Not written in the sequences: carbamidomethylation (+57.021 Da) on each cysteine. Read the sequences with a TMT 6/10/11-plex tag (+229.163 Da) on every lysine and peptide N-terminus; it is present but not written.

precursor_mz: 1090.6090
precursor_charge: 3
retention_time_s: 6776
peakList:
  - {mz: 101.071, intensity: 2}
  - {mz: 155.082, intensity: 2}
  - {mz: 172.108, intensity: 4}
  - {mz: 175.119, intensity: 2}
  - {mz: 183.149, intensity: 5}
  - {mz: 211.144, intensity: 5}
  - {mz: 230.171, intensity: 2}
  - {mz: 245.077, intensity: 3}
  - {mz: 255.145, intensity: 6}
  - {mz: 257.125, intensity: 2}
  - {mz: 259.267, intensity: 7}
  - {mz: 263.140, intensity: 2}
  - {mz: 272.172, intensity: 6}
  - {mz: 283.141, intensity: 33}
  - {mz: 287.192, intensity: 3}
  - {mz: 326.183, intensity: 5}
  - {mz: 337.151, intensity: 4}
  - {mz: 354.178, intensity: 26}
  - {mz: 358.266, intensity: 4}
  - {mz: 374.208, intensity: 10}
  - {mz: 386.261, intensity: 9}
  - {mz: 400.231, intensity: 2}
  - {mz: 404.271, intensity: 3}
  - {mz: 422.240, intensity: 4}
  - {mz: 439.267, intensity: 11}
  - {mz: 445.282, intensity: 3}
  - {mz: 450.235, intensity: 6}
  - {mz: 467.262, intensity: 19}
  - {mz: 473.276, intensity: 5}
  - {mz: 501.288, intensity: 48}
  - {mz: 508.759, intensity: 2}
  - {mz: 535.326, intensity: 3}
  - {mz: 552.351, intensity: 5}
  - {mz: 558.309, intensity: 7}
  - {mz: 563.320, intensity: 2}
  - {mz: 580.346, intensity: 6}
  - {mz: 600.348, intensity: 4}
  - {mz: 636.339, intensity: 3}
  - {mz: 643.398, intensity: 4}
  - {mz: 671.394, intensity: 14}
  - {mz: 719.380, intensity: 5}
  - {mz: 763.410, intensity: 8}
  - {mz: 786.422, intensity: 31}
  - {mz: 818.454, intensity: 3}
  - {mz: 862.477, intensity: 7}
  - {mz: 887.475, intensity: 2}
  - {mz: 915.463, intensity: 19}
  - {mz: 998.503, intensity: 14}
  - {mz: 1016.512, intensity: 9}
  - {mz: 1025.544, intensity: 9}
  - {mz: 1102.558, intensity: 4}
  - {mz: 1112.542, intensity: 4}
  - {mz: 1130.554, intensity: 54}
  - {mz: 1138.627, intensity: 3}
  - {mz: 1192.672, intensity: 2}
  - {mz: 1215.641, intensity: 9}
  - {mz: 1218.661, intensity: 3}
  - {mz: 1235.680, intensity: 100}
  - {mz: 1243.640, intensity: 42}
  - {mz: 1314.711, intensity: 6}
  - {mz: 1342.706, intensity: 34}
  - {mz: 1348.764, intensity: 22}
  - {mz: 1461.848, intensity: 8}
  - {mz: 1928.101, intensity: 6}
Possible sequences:
* GVN[Deamidated]GLDETNIVPGQALLIPLYVYTVQPR (0.99)
Modifications: deamidation on N3
Chemical formula: C147[13C]4H242N35[15N]O44
Precursor error: +4.3 ppm
Species: Bacillus subtilis
Neutral mass: 3268.805 Da
Annotated peaks: imm. Q (101.071) | PG internal (155.082) | y1 (175.119) | IP-CO internal (183.149) | IP internal (211.144) | cleaved tag (230.171) | DE internal (245.077) | y2-NH3 (255.145) | GQA internal (257.125) | YV internal (263.140) | y2 (272.172) | PGQ internal (283.141) | b1 (287.192) | PGQA internal (354.178) | a2 (358.266) | PLY internal (374.208) | b2 (386.261) | y3 (400.231) | PGQAL internal (467.262) | PLYV internal (473.276) | b3 (501.288) | b4 (558.309) | PGQALL internal (580.346) | y5 (600.348) | PLYVY internal (636.339) | a5 (643.398) | b5 (671.394) | y6 (763.410) | b6 (786.422) | y7 (862.477) | b7 (915.463) | b8-H2O (998.503) | b8 (1016.512) | y8 (1025.544) | a9 (1102.558) | b9-H2O (1112.542) | b9 (1130.554) | y9 (1138.627) | a10 (1215.641) | y10-NH3 (1218.661) | y10 (1235.680) | b10 (1243.640) | a11 (1314.711) | b11 (1342.706) | y11 (1348.764) | y12 (1461.848) | y17 (1928.101)

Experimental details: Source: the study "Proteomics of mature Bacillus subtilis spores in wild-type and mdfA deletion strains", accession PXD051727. Derived from Bacillus subtilis PY79. Recorded for this sample: strain: PY79; material: mature spores; extract: high pH reversed-phase peptide fraction; fraction: 6. The peptides come from proteins digested with trypsin. The data come from Orbitrap Fusion.